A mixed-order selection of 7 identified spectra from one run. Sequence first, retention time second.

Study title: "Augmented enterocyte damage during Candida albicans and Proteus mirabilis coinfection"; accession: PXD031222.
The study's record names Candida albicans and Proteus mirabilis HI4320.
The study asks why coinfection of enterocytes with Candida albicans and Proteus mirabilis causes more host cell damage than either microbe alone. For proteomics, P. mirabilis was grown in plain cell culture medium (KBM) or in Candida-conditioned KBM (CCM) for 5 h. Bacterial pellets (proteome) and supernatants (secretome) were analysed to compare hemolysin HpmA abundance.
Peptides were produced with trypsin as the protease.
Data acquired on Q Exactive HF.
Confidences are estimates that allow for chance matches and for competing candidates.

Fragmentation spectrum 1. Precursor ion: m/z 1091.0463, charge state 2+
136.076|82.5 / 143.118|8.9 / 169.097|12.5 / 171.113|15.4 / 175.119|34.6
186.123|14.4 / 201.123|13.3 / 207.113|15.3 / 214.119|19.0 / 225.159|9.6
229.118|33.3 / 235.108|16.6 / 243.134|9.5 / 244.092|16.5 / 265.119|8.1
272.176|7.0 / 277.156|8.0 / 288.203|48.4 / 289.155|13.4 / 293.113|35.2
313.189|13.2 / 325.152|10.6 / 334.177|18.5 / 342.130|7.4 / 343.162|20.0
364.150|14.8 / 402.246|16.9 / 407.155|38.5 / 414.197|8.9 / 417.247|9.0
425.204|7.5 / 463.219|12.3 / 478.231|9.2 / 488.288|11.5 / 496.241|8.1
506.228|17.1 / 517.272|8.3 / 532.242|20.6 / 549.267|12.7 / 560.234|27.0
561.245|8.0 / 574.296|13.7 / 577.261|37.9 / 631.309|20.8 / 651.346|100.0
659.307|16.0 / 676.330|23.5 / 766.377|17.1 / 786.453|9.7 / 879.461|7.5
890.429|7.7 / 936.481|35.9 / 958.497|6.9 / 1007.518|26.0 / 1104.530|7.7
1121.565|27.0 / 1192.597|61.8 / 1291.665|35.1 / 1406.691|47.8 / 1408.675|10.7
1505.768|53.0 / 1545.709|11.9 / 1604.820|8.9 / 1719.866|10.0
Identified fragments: 175.119 is y1+, 288.203 is y2+, 417.247 is y3+, 488.288 is y4+, 651.346 is y5+, 766.377 is y6+, 879.461 is y7+, 936.481 is y8+, 1007.518 is y9+, 1121.565 is y10+, 1192.597 is y11+, 1291.665 is y12+, 1406.691 is y13+, 1505.768 is y14+, 1604.820 is y15+, 171.113 is b2+, 334.177 is b3+, 463.219 is b4+, 577.261 is b5+, 676.330 is b6+, 890.429 is b8+, 1104.530 is y10-NH3+, 560.234 is b5-NH3+, 659.307 is b6-NH3+, 143.118 is a2+, 549.267 is a5+, 186.123 is internal NV-CO, 201.123 is internal ID-CO, 207.113 is internal AY-CO, 214.119 is internal NV, 229.118 is internal ID, 235.108 is internal AY, 243.134 is internal EL, 244.092 is internal EN, 265.119 is internal YE-CO, 293.113 is internal YE, 313.189 is internal NVV, 325.152 is internal ENV-H2O, 343.162 is internal ENV, 364.150 is internal AYE, 407.155 is internal YEN, 506.228 is internal YENV, 136.076 is imm(Y)
Peptide candidates: {"VAYENVVDVANAGIDYAELR": 0.99}
tR = 150.6 min

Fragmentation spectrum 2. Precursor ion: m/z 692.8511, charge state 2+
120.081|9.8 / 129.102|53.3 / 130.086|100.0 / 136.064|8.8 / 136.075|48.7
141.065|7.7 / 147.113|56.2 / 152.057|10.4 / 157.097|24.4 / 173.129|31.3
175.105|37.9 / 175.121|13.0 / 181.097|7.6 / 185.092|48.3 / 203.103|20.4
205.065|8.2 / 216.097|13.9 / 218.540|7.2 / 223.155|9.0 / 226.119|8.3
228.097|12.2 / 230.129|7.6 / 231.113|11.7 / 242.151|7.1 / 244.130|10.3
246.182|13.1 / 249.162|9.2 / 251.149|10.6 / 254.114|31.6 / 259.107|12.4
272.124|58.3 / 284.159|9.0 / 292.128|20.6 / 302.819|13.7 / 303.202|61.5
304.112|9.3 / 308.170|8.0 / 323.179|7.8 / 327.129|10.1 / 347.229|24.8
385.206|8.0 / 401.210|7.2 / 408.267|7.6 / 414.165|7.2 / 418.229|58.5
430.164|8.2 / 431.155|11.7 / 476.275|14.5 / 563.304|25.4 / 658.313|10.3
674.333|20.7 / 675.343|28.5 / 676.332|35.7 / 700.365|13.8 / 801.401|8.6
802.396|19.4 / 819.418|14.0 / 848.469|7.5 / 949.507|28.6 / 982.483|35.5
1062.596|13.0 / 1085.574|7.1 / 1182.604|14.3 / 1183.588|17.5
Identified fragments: 147.113 is y1+, 347.229 is y3+, 476.275 is y4+, 563.304 is y5+, 819.418 is y7+, 982.483 is y8+, 1182.604 is y10+, 203.103 is b2+, 129.102 is y1-H2O+, 130.086 is y1-NH3+, 674.333 is y6-NH3+, 802.396 is y7-NH3+, 401.210 is y7-H2O++, 185.092 is b2-H2O+, 272.124 is b3-H2O+, 385.206 is b4-H2O+, 676.332 is b6-H2O+, 175.105 is a2+, 216.097 is internal QS, 292.128 is internal YQ, 304.112 is internal SES, 136.075 is imm(Y)
Peptide candidates: {"TTSLYQQSESIK": 0.99}
tR = 32.8 min

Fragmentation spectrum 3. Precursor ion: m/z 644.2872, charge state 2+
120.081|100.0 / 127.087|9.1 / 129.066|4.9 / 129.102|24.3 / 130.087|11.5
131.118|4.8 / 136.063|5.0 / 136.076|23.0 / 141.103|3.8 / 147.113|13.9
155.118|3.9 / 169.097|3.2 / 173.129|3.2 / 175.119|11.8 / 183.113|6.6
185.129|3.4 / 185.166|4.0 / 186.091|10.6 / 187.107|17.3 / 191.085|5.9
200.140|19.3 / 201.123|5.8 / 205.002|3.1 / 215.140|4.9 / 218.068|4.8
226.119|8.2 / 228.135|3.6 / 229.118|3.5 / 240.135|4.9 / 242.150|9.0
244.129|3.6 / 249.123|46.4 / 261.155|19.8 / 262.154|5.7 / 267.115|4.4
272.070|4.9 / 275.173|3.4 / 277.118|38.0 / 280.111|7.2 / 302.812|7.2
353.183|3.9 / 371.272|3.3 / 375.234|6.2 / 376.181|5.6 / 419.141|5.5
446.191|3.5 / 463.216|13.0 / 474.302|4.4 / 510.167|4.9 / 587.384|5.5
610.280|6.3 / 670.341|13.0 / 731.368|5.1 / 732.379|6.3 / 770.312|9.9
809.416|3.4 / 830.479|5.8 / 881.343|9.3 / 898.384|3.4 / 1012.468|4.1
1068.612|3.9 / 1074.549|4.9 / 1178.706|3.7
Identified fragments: 147.113 is y1+, 261.155 is y2+, 376.181 is y3+, 463.216 is y4+, 610.280 is y5+, 770.312 is y6+, 898.384 is y7+, 277.118 is b2+, 129.102 is y1-H2O+, 130.087 is y1-NH3+, 244.129 is y2-NH3+, 446.191 is y4-NH3+, 881.343 is y7-NH3+, 249.123 is a2+, 242.150 is internal IQ, 510.167 is internal C[Carbamidomethyl]FSD, 120.081 is imm(F)
Peptide candidates: {"FEIQC[Carbamidomethyl]FSDNK": 0.99}
tR = 61.5 min

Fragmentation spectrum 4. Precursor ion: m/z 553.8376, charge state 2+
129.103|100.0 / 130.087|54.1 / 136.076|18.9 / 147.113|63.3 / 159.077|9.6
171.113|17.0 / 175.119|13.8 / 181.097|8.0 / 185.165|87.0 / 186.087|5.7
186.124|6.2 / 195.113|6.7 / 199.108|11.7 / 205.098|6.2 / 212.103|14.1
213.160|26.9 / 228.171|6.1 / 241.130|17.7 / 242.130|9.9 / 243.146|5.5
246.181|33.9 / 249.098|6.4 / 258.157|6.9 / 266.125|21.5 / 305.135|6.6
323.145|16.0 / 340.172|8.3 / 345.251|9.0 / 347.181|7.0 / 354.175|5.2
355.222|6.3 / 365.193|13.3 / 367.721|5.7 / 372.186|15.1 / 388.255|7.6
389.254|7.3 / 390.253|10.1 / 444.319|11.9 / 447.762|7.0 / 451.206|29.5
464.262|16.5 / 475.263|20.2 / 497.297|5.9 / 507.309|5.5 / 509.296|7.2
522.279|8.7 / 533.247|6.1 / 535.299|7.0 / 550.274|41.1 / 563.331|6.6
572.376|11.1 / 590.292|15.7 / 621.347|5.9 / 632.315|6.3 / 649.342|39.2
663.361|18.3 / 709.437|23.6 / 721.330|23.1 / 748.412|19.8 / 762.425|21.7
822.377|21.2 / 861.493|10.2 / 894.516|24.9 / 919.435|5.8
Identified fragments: 147.113 is y1+, 246.181 is y2+, 345.251 is y3+, 444.319 is y4+, 572.376 is y5+, 709.437 is y6+, 355.222 is y6++, 894.516 is y8+, 447.762 is y8++, 497.297 is y9++, 213.160 is b2+, 535.299 is b5+, 663.361 is b6+, 762.425 is b7+, 861.493 is b8+, 129.103 is y1-H2O+, 130.087 is y1-NH3+, 228.171 is y2-H2O+, 185.165 is a2+, 323.145 is internal GQH, 365.193 is internal HQV, 451.206 is internal GQHQ, 464.262 is internal HQVV
Peptide candidates: {"LVGQHQVVVK": 0.99}
tR = 20.9 min

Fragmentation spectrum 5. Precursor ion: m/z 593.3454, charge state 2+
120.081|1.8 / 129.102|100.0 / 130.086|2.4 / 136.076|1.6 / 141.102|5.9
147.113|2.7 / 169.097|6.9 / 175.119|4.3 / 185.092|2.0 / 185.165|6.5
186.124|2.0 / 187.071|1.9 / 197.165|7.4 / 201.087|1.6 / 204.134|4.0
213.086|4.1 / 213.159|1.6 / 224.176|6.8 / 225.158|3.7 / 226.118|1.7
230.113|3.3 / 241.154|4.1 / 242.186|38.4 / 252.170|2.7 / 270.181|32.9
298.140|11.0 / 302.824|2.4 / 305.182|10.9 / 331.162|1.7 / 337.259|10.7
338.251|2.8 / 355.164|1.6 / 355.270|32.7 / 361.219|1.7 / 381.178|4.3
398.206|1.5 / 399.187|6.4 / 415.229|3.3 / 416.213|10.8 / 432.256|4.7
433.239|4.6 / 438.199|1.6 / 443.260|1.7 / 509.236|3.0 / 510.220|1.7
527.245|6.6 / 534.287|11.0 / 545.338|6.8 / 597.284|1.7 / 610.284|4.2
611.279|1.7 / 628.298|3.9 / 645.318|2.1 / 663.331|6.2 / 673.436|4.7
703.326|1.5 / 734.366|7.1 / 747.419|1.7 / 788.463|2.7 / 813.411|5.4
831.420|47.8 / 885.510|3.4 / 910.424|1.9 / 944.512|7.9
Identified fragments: 147.113 is y1+, 204.134 is y2+, 305.182 is y3+, 433.239 is y4+, 534.287 is y5+, 663.331 is y6+, 734.366 is y7+, 831.420 is y8+, 416.213 is y8++, 944.512 is y9+, 242.186 is b2+, 355.270 is b3+, 129.102 is y1-H2O+, 130.086 is y1-NH3+, 186.124 is y2-H2O+, 415.229 is y4-H2O+, 645.318 is y6-H2O+, 813.411 is y8-H2O+, 224.176 is b2-H2O+, 225.158 is b2-NH3+, 337.259 is b3-H2O+, 432.256 is b8-H2O++, 141.102 is internal PA-CO, 169.097 is internal PA, 201.087 is internal AE, 230.113 is internal TQ, 298.140 is internal PAE, 331.162 is internal TQT, 399.187 is internal PAET, 527.245 is internal PAETQ, 628.298 is internal PAETQT
Peptide candidates: {"LKIPAETQTGK": 0.99}
Probably mixed in: ADDPDKLASVR (2+), giving 175.119 is y1+, 187.071 is b2+, 361.219 is y3+, 545.338 is y5+, 673.436 is y6+, 788.463 is y7+, 885.510 is y8+
tR = 23.4 min

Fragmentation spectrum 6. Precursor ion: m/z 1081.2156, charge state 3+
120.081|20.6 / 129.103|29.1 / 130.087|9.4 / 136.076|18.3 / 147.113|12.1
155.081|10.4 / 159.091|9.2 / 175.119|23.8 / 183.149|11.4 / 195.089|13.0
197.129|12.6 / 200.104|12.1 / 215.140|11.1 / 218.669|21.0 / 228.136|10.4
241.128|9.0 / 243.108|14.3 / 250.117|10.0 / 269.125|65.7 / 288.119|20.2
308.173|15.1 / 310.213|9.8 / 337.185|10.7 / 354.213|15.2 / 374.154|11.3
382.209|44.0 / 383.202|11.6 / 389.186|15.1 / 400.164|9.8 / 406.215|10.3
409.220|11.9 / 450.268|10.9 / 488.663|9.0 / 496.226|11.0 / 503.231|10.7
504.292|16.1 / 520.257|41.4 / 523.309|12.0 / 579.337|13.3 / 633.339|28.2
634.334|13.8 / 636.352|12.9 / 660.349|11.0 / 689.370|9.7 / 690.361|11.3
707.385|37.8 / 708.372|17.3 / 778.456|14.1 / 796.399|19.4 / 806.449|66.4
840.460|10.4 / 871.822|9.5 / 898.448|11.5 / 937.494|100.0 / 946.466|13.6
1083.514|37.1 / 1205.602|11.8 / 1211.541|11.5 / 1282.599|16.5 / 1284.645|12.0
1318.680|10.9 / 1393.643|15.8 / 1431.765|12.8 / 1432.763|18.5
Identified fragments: 147.113 is y1+, 406.215 is y3+, 520.257 is y4+, 633.339 is y5+, 796.399 is y6+, 1083.514 is y9+, 1282.599 is y11+, 195.089 is b2+, 308.173 is b3+, 409.220 is b4+, 636.352 is b6+, 707.385 is b7+, 806.449 is b8+, 937.494 is b9+, 1205.602 is b12+, 1318.680 is b13+, 1431.765 is b14+, 129.103 is y1-H2O+, 130.087 is y1-NH3+, 389.186 is y3-NH3+, 503.231 is y4-NH3+, 1393.643 is y12-NH3+, 504.292 is b5-H2O+, 689.370 is b7-H2O+, 690.361 is b7-NH3+, 778.456 is a8+, 155.081 is internal PG, 197.129 is internal IT-H2O, 200.104 is internal QA, 215.140 is internal IT, 228.136 is internal IN, 243.108 is internal NQ, 269.125 is internal PGN, 288.119 is internal TEG, 382.209 is internal PGNI, 400.164 is internal MPGN, 136.076 is imm(Y), 1432.763 is b14+ 13C
Peptide candidates: {"HGITINAVMPGNILTEGLQAQGETYLNQMK": 0.99}
tR = 170.7 min

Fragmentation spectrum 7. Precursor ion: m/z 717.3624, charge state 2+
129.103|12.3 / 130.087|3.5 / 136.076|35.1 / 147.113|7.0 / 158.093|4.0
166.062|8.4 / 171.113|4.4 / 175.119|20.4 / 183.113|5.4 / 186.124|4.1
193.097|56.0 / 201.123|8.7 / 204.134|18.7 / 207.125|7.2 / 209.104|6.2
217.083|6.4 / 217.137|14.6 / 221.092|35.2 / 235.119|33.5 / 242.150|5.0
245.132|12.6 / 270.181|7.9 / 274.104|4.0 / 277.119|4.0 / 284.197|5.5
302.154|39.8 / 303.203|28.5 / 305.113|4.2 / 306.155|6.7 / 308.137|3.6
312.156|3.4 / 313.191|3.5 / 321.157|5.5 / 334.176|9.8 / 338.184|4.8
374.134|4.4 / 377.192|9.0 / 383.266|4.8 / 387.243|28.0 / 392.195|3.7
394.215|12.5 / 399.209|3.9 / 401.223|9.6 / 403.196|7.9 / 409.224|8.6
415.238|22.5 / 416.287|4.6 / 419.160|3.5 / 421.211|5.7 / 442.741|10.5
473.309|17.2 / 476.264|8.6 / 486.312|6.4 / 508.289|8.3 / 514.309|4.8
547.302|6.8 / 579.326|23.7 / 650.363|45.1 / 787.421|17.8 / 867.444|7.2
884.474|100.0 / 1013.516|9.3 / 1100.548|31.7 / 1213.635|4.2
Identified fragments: 175.119 is y1+, 338.184 is y2+, 409.224 is y3+, 508.289 is y4+, 579.326 is y5+, 650.363 is y6+, 787.421 is y7+, 394.215 is y7++, 884.474 is y8+, 442.741 is y8++, 1013.516 is y9+, 1100.548 is y10+, 1213.635 is y11+, 221.092 is b2+, 334.176 is b3+, 421.211 is b4+, 158.093 is y1-NH3+, 321.157 is y2-NH3+, 392.195 is y3-NH3+, 867.444 is y8-NH3+, 403.196 is b4-H2O+, 193.097 is a2+, 171.113 is internal AV, 183.113 is internal IS-H2O, 201.123 is internal IS, 207.125 is internal PH-CO, 209.104 is internal HA, 217.083 is internal SE, 235.119 is internal PH, 242.150 is internal AAV, 306.155 is internal PHA, 377.192 is internal PHAA, 476.264 is internal PHAAV, 547.302 is internal PHAAVA, 136.076 is imm(Y)
Peptide candidates: {"GYISEPHAAVAYR": 0.99}
tR = 38.5 min